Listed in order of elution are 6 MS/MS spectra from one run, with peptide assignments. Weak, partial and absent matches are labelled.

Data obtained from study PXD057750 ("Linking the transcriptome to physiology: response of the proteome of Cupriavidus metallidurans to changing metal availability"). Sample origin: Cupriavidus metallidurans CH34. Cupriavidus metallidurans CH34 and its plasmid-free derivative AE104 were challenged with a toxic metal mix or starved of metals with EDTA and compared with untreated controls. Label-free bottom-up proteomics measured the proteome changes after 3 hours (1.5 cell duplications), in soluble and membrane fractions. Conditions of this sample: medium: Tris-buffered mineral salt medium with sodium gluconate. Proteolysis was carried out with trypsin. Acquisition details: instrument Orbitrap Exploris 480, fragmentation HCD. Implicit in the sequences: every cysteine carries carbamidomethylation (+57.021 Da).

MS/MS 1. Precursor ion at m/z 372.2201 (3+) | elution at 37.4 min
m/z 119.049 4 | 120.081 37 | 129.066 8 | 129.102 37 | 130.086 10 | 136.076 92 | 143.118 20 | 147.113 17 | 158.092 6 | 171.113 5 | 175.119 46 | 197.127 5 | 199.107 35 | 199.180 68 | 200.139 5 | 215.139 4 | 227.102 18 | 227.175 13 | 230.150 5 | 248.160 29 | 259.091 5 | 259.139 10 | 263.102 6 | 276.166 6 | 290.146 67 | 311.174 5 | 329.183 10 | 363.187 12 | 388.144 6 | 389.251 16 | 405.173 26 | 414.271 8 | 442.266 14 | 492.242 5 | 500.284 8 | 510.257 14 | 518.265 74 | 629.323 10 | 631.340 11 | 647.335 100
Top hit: AVGAAVEELKK
Estimated probability: 0.60
Not ruled out: n/a
Precursor neutral mass: 1113.638 Da
Assignments:
129.102 → y1-H2O
130.086 → y1-NH3
143.118 → a2
147.113 → y1
171.113 → b2
200.139 → a3

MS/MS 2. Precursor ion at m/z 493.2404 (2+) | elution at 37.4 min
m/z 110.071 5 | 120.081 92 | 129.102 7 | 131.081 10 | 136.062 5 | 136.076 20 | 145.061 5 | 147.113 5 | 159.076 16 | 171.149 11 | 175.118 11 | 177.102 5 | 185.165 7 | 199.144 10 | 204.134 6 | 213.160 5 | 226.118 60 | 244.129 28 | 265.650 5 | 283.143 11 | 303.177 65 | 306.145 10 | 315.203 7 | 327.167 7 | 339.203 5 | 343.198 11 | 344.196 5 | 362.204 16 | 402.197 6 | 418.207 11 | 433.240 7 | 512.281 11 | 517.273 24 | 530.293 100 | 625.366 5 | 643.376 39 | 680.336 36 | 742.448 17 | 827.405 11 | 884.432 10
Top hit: TGFYVDQR
Estimated probability: 0.99
Not ruled out: n/a
Monoisotopic mass: 984.4665 Da; Precursor mass error: -0.3 ppm; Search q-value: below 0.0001; Precursor neutral mass: 984.466 Da
Assignments:
120.081 → imm(F)
131.081 → a2
136.076 → imm(Y)
159.076 → b2
175.118 → y1
303.177 → y2
306.145 → b3
418.207 → y3
517.273 → y4
680.336 → y5
827.405 → y6
884.432 → y7
Probable second peptide in the scan: GSVVLPAGTGK, 2+, precursor 493.29. Ions: b2 145.061, y1 147.113, y2 204.134, b3 244.129, b4 343.198, y4 362.204, y5 433.240, y6 530.293, y7 643.376, y8 742.448

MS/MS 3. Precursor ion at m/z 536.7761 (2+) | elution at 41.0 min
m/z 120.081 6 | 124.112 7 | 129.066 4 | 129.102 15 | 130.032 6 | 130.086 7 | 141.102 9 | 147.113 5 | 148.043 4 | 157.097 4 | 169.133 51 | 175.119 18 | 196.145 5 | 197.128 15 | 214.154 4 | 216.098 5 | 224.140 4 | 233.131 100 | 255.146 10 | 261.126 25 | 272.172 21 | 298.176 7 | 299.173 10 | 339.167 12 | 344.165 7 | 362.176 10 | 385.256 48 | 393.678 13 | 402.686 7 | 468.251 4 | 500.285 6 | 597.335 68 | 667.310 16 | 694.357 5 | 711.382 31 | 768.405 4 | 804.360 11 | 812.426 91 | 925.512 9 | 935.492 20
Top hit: M(ox)ITNPDLPR
Estimated probability: 0.99
Not ruled out: n/a
Monoisotopic mass: 1071.5383 Da; Precursor mass error: -0.6 ppm; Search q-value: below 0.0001; Precursor neutral mass: 1071.538 Da
Assignments:
175.119 → y1
197.128 → b2-CH4SO
216.098 → TN internal
233.131 → a2
255.146 → y2-NH3
261.126 → b2
272.172 → y2
298.176 → b3-CH4SO
299.173 → y5 2+
344.165 → b3-H2O
362.176 → b3
385.256 → y3
500.285 → y4
597.335 → y5
694.357 → y6-NH3
711.382 → y6
812.426 → y7
925.512 → y8

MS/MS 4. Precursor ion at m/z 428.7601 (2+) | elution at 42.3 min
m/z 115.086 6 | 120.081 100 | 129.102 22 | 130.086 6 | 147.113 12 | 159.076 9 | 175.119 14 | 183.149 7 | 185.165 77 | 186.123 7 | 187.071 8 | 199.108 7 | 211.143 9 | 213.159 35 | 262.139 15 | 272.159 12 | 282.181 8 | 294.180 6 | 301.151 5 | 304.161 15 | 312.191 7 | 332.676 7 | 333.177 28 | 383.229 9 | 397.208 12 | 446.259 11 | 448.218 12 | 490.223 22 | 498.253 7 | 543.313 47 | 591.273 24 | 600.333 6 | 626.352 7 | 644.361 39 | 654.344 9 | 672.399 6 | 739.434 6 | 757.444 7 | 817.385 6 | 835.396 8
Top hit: VLTPLADK
Estimated probability: 0.99
Not ruled out: n/a
Monoisotopic mass: 855.5066 Da; Precursor mass error: -1.1 ppm; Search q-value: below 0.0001; Precursor neutral mass: 855.506 Da
Assignments:
129.102 → y1-H2O
130.086 → y1-NH3
147.113 → y1
159.076 → AD-CO internal
183.149 → PL-CO internal
185.165 → a2
187.071 → AD internal
199.108 → TP internal
211.143 → PL internal
213.159 → b2
262.139 → y2
272.159 → y5 2+
282.181 → PLA internal
294.180 → LTP-H2O internal
312.191 → LTP internal
333.177 → y3
383.229 → TPLA internal
397.208 → PLAD internal
446.259 → y4
543.313 → y5
626.352 → y6-H2O
644.361 → y6
739.434 → y7-H2O
757.444 → y7
Probable second peptide in the scan: FGKDPFTGEER, 3+, precursor 428.21. Ions: y1 175.119, y2 304.161, b4 448.218, y4 490.223, y5 591.273, y7 835.396

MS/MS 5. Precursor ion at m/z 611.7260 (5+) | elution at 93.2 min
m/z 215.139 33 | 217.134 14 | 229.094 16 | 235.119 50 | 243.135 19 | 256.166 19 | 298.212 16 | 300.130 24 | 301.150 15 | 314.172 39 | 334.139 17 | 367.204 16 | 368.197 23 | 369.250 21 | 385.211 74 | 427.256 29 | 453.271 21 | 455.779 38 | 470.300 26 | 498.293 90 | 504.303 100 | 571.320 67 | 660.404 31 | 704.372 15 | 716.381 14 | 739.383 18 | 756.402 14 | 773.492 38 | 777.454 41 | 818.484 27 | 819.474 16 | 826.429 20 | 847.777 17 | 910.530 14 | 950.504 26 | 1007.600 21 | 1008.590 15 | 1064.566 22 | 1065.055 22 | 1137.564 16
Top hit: SNVTLGGNAIEVGGKFPHSGDKAPAFSLVGK
Estimated probability: 0.60
Not ruled out: n/a
Precursor neutral mass: 3053.594 Da
Assignments:
301.150 → b3
818.484 → y8
950.504 → y19 2+
1064.566 → y21 2+

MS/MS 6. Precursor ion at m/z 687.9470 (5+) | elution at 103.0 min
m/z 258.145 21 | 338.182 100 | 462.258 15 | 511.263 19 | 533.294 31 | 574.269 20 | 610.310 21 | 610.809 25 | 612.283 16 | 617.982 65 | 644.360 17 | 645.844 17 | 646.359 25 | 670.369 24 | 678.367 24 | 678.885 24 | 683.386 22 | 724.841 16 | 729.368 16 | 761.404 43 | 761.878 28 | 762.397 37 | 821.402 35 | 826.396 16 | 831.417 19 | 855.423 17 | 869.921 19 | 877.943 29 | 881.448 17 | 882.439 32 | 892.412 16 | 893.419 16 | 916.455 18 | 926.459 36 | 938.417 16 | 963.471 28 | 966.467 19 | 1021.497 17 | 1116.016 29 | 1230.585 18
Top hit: LKTQFGLNYLEGYGLSETMAPTHSNPADRPK
Estimated probability: 0.90
Not ruled out: n/a
Monoisotopic mass: 3434.6929 Da; Precursor mass error: +1.7 ppm; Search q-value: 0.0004; Precursor neutral mass: 3434.699 Da
Assignments:
258.145 → GLS internal
511.263 → y9 2+
533.294 → b9 2+
610.310 → y11 2+
610.809 → y11 2+ M+1
617.982 → y17 3+
645.844 → y12 2+
683.386 → y6
761.878 → y14 2+
826.396 → y15 2+
869.921 → y16 2+
926.459 → y17 2+
1021.497 → y9